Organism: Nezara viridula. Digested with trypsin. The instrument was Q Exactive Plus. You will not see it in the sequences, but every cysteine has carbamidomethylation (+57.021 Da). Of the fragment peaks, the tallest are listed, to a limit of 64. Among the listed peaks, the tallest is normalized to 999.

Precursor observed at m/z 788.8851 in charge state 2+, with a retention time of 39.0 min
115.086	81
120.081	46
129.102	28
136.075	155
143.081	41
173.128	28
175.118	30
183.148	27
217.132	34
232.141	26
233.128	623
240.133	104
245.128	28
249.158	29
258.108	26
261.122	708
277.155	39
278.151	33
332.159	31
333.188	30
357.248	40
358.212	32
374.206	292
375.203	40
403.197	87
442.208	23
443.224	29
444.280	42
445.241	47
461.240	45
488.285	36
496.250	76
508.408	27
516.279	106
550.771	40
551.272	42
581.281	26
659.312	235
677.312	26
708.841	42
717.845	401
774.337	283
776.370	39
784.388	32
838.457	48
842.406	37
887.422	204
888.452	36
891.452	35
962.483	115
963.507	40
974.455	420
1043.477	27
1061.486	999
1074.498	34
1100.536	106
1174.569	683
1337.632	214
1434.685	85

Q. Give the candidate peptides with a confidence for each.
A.
1. AAPYLSSIDYYTGR - 99%

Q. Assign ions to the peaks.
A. 115.086 (a2); 136.075 (imm(Y)); 143.081 (b2); 175.118 (y1); 232.141 (y2); 233.128 (internal PY-CO); 240.133 (b3); 249.158 (internal YL-CO); 261.122 (internal PY); 277.155 (internal YL); 332.159 (internal APY); 333.188 (y3); 374.206 (internal PYL); 375.203 (a4); 403.197 (b4); 445.241 (internal APYL); 461.240 (internal PYLS); 488.285 (a5); 496.250 (y4); 516.279 (b5); 659.312 (y5); 708.841 (y12-H2O++); 717.845 (y12++); 774.337 (y6); 887.422 (y7); 974.455 (y8); 1043.477 (y9-H2O); 1061.486 (y9); 1174.569 (y10); 1337.632 (y11); 1434.685 (y12)

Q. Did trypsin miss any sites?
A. No, none.